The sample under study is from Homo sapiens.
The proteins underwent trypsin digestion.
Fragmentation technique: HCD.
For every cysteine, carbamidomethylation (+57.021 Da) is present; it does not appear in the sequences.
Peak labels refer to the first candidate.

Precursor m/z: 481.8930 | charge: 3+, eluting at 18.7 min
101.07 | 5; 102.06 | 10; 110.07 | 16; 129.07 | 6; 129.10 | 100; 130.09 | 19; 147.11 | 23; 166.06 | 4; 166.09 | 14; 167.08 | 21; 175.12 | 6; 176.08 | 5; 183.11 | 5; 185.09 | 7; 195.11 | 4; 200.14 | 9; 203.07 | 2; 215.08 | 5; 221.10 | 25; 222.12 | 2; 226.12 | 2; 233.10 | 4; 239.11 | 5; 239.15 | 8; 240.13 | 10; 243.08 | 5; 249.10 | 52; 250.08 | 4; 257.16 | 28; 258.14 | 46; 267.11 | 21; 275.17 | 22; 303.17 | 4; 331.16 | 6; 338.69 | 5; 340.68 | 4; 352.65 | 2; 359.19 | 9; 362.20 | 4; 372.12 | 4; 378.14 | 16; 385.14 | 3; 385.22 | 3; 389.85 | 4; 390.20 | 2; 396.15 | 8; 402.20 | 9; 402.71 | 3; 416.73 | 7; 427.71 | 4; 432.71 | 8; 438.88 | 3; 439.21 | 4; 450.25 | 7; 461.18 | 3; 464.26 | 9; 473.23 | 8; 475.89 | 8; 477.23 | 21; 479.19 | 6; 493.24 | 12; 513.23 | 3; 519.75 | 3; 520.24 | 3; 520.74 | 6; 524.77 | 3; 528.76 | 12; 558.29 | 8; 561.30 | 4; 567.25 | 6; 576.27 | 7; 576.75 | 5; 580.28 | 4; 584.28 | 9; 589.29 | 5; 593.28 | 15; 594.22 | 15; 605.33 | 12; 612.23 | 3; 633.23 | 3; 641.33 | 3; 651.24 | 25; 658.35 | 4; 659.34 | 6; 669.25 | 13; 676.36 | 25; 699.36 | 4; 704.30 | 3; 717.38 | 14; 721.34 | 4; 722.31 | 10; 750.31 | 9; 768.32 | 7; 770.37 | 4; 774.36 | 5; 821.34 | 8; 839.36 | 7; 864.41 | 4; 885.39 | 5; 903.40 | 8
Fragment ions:
147.11 y1
275.17 y2
390.20 y3
477.23 y4
605.33 y5
303.17 y5²⁺
676.36 y6
338.69 y6²⁺
416.73 y8²⁺
524.77 y10²⁺
589.29 y11²⁺
438.88 y12³⁺
267.11 b2
396.15 b3
612.23 b5
669.25 b6
768.32 b7
839.36 b8
129.10 y1-H2O
130.09 y1-NH3
257.16 y2-H2O
258.14 y2-NH3
658.35 y6-H2O
659.34 y6-NH3
580.28 y11-H2O²⁺
249.10 b2-H2O
378.14 b3-H2O
479.19 b4-H2O
594.22 b5-H2O
651.24 b6-H2O
750.31 b7-H2O
821.34 b8-H2O
102.06 a1
475.89 precursor-H2O³⁺
200.14 int(AK)
203.07 int(SD)
331.16 int(KSD)
402.20 int(AKSD)
101.07 immonium Q
110.07 immonium H
439.21 y12³⁺+i
Match: EHETN[Deamidated]GVAKSDQK (99%)
Elemental formula: C58H94N18O25
Calculated monoisotopic mass: 1442.6638 Da
Error: -4.6 ppm
Intensity explained: 61%
Backbone bonds with an ion: 11 of 12
Order not shown by the fragments: T4-N5